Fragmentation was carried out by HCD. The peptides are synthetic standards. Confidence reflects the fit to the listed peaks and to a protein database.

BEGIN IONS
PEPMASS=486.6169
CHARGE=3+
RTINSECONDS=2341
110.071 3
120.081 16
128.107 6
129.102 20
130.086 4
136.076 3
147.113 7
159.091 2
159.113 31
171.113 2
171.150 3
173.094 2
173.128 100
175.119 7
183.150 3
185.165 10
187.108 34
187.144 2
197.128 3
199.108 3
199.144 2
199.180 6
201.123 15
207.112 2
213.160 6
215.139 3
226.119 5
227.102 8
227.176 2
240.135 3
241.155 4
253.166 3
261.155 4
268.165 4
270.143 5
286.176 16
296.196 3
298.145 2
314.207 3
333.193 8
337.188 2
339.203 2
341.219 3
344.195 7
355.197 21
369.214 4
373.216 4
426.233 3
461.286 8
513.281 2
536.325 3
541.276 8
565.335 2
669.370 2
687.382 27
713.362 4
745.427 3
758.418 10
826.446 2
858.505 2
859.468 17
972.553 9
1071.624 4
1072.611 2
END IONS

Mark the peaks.
173.128  a2
187.108  internal-SV
159.113  internal-SV-CO
687.382  y5
355.197  internal-PEK
129.102  y1-H2O
859.468  y7
286.176  internal-SVV
201.123  b2
758.418  y6
185.165  internal-VL-CO
972.553  y8
227.102  internal-PE
541.276  internal-PEKW
333.193  y2
461.286  y3
147.113  y1
344.195  y5++
213.160  internal-VL
270.143  b3-H2O
130.086  y1-NH3
1071.624  y9
369.214  b4-H2O
268.165  internal-SVV-H2O
426.233  internal-APEK
197.128  internal-LT-H2O
296.196  internal-VLT-H2O
215.139  internal-LT
171.150  internal-VV-CO
199.108  internal-PE-CO
314.207  internal-VLT
187.144  internal-LT-CO
199.144  internal-VV
669.370  y5-H2O
159.091  imm W
337.188  internal-PEK-H2O

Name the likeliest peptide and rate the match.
{"SISVVLTAPEKWK": "firm"}

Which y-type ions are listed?
y1, y2, y3, y5, y6, y7, y8 and y9.

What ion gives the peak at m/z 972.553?
The ion at m/z 972.553 is y8, corresponding to the last 8 residues (LTAPEKWK), charge 1+.

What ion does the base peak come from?
The signal at m/z 173.128 is annotated a2: the first 2 residues (SI), charge 1+, minus CO.